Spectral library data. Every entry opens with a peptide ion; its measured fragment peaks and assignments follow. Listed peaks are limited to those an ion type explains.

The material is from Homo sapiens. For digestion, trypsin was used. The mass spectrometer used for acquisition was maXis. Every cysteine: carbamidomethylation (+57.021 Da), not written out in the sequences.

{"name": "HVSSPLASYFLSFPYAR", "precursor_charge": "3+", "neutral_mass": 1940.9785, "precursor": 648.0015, "peak_list": {"209.141": [42, "a2"], "254.632": [44, "b5²⁺"], "346.693": [49, "b7²⁺"], "409.220": [31, "y3"], "411.206": [167, "b4"], "462.732": [193, "b9-H2O²⁺"], "506.272": [692, "y4"], "603.317": [22, "b6-H2O"], "621.335": [288, "b6"], "653.340": [498, "y5"], "674.359": [36, "b7-H2O"], "692.371": [115, "b7"], "722.369": [25, "y6-H2O"], "740.372": [1000, "y6"], "761.390": [436, "b8-H2O"], "779.404": [535, "b8"], "835.440": [23, "y7-H2O"], "853.460": [369, "y7"], "924.465": [119, "b9-H2O"], "942.473": [260, "b9"], "1000.527": [497, "y8"], "1071.518": [84, "b10-H2O"], "1089.549": [234, "b10"], "1250.624": [101, "y10"]}}
Confidence: secure

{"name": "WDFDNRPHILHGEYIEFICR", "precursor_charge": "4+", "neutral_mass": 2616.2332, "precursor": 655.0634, "peak_list": {"335.148": [70, "y2"], "448.235": [369, "y3"], "477.902": [66, "b11³⁺"], "526.219": [71, "b8-NH3²⁺"], "595.302": [1000, "y4"], "650.562": [115, "parent-H2O⁴⁺"], "662.315": [204, "y10²⁺"], "685.346": [77, "y16³⁺"], "706.330": [92, "y5-H2O"], "716.339": [104, "b11²⁺"], "723.707": [96, "y17³⁺"], "724.341": [995, "y5"], "772.717": [86, "y18³⁺"], "800.869": [428, "b13-NH3²⁺"], "837.424": [348, "y6"], "890.917": [63, "b14²⁺"], "1000.506": [263, "y7"], "1277.591": [173, "b10-NH3"], "1617.748": [519, "b13"], "1763.804": [866, "b14-NH3"], "1780.853": [344, "b14"], "2152.031": [303, "b17-H2O"], "2316.135": [500, "y18"]}}
Confidence: secure